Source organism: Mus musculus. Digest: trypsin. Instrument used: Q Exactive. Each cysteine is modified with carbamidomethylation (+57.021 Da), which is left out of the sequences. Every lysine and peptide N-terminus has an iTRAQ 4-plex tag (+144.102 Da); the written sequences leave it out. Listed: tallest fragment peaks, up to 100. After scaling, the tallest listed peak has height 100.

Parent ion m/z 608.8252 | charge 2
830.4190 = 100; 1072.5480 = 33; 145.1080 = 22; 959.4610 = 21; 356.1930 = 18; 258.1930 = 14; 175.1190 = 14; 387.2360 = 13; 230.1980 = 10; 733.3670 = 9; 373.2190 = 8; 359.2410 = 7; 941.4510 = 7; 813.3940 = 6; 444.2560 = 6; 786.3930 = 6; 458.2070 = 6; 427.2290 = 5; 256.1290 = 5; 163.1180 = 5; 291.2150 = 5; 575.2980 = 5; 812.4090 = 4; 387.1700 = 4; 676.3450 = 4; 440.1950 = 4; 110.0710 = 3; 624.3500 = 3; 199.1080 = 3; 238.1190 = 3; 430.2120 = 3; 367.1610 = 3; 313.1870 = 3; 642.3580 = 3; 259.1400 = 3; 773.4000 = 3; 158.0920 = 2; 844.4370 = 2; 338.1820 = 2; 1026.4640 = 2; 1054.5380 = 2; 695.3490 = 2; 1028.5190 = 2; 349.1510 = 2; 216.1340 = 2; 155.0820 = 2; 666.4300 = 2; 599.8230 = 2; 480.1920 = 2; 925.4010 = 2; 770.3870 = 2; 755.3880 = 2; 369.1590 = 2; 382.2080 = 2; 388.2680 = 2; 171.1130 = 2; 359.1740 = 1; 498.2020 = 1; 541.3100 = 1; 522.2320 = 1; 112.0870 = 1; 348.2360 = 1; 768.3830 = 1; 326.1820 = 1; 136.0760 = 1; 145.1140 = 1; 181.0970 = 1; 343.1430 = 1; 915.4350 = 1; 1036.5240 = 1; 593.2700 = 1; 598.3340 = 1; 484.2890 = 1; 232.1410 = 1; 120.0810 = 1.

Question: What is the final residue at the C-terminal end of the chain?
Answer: Arginine, symbol R.

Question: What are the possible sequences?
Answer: LEPGTMAPTR
Probability: 99%

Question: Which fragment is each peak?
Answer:
175.1190  y1
373.2190  y3
444.2560  y4
575.2980  y5
676.3450  y6
733.3670  y7
830.4190  y8
959.4610  y9
258.1930  b1
387.2360  b2
484.2890  b3
541.3100  b4
642.3580  b5
773.4000  b6
844.4370  b7
158.0920  y1-NH3
259.1400  y2-NH3
356.1930  y3-NH3
427.2290  y4-NH3
812.4090  y8-H2O
813.3940  y8-NH3
941.4510  y9-H2O
624.3500  b5-H2O
755.3880  b6-H2O
230.1980  a1
359.2410  a2
599.8230  parent-H2O++
155.0820  int(PG)
171.1130  int(PT-CO)
181.0970  int(PT-H2O)
199.1080  int(PT)
238.1190  int(PGT-H2O)
256.1290  int(PGT)
387.1700  int(PGTM)
458.2070  int(PGTMA)
112.0870  Imm-R-NH3
145.1080  tag ion

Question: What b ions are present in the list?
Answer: b1, b2, b3, b4, b5, b6 and b7.

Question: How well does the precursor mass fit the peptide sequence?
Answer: Theory gives m/z 608.8274; the error is then -3.7 ppm.